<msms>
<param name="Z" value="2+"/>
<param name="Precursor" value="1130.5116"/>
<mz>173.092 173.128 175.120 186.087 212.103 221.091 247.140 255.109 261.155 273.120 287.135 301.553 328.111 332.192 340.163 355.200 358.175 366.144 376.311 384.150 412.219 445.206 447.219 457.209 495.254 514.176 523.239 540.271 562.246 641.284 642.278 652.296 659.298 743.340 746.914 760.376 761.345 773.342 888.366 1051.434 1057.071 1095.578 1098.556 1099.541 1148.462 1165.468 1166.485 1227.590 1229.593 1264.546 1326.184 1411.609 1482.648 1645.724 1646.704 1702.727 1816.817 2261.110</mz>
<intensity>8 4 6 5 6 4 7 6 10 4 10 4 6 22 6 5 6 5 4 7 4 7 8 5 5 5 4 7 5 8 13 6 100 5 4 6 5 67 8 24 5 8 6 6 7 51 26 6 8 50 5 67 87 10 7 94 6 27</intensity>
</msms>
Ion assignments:
m/z 261.16: y2
m/z 332.19: y3
m/z 447.22: y4
m/z 562.25: y5
m/z 659.30: y6
m/z 773.34: y7
m/z 888.37: y8
m/z 1051.43: y9
m/z 1165.47: y10
m/z 1264.55: y11
m/z 1411.61: y12
m/z 1482.65: y13
m/z 1645.72: y14
m/z 1702.73: y15
m/z 173.09: b2
m/z 358.18: b4
m/z 445.21: b5
m/z 641.28: y6-H2O
m/z 642.28: y6-NH3
m/z 1148.46: y10-NH3
m/z 212.10: b3-H2O
m/z 340.16: b4-H2O
m/z 540.27: b6-H2O
m/z 761.35: b8-NH3
m/z 186.09: internal-GQ
m/z 221.09: internal-GY
m/z 255.11: internal-GQS-H2O
m/z 273.12: internal-GQS
m/z 287.14: internal-TGQ
m/z 328.11: internal-PDD
Ranked matches: {"ATGQSLGYAFVNYDNPDDANK": 0.99}
Modifications: none | Calculated mass: 2259.0080 Da | Precursor mass error: +0.3 ppm | Explained intensity: 78% | Bond coverage: 17 of 20 | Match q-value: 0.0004 | Order not fixed by the main ion series: A1-T2, G3-Q4, N20-K21

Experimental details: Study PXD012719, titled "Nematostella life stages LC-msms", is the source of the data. Biological source: Nematostella vectensis. Proteins were proteolysed with trypsin. The measurements were made on Q Exactive. Note that fragments of known charge are reported as if singly charged.